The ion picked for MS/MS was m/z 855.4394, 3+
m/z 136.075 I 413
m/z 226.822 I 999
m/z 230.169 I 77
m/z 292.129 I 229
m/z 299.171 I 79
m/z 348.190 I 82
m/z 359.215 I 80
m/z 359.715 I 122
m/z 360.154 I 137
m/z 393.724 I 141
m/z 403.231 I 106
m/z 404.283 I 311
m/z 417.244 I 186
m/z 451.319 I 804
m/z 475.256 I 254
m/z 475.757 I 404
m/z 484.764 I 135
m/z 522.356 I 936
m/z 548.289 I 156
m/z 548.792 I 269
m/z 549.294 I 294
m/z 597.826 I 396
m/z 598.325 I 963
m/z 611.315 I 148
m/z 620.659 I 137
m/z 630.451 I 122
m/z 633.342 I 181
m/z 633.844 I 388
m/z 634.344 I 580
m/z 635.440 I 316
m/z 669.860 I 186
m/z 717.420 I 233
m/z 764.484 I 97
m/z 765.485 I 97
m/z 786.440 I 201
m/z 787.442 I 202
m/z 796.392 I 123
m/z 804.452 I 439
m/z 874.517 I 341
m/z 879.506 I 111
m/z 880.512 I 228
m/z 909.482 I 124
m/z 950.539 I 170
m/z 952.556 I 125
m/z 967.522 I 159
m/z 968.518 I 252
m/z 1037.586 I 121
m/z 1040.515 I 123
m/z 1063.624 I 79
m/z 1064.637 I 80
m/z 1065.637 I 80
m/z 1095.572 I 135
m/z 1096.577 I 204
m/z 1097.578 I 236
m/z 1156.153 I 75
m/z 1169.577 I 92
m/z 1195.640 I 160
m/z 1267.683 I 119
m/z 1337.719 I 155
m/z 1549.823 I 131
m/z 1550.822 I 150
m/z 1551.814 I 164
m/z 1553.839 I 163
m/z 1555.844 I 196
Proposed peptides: {"[+304.2071]-VLLEDYPFDGAMLNASSVYR": "90%"}
Modifications: a TMTpro tag on the N-terminus | Elemental formula: C110[13C]7H179N25[15N]2O35S | Calculated mass: 2563.2953 Da | Precursor error: +0.4 ppm | Bonds covered: 8 of 19 | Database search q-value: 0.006 | From protein: Uncharacterized protein (Bd2910, Q6MJ73) | Protein positions: 40-59 | Stretches of unproven order: E4-D5, P7-A11, N14-A15, S16-R20
Assigned peaks: 136.075 imm Y; 404.283 b1; 611.315 y5; 630.451 b3; 796.392 y7; 874.517 b5; 909.482 y8; 1037.586 b6; 1040.515 y9
Probable second peptide in the scan: [+304.2071]-VQNASYQVAAYLADEIAK[+304.2071] (3+, m/z 854.81): 451.319 y1; 522.356 y2; 635.440 y3; 717.420 b4; 764.484 y4; 804.452 b5; 879.506 y5; 967.522 b6; 1063.624 y7; 1095.572 b7

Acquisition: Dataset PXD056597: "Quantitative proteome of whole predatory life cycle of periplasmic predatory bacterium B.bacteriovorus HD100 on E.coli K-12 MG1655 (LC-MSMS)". The sample was sourced from Bdellovibrio bacteriovorus HD100. Sample conditions: strain: HD100 and K-12 MG1655; material: cell pellet; genotype: wild type; medium: Ca/HEPES buffer. Digest: trypsin. Measured on Orbitrap Fusion Lumos.